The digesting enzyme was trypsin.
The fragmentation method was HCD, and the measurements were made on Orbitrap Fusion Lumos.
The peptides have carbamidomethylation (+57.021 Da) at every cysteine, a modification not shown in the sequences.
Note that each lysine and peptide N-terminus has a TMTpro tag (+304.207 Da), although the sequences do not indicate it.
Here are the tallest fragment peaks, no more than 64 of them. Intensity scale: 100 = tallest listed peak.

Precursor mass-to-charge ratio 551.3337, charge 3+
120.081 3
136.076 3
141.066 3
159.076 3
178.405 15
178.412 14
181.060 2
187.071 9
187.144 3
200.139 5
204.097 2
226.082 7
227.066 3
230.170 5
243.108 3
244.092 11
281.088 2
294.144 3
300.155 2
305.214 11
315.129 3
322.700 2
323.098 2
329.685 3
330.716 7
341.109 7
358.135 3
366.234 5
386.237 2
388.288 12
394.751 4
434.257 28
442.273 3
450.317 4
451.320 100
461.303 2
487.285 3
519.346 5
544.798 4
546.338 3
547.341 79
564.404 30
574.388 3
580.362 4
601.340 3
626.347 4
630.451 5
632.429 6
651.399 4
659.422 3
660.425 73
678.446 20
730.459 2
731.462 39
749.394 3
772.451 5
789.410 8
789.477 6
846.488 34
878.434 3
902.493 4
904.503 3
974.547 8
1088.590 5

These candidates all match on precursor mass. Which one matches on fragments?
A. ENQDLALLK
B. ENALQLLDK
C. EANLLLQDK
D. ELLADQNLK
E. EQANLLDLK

ELLADQNLK, candidate D. Matched b and y ions stand at 4 for A, 2 for B, 2 for C, 10 for D and 4 for E.

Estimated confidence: 99%
Ion assignments:
- 451.320: y1
- 564.404: y2
- 678.446: y3
- 434.257: b1
- 547.341: b2
- 660.425: b3
- 731.462: b4
- 846.488: b5
- 974.547: b6
- 1088.590: b7
- 789.477: y4-NH3
- 904.503: y5-NH3
- 519.346: a2
- 632.429: a3
- 159.076: int AD-CO
- 187.071: int AD
- 243.108: int QN
- 244.092: int DQ
- 300.155: int LAD
- 315.129: int ADQ
- 358.135: int DQN
- 305.214: cleaved tag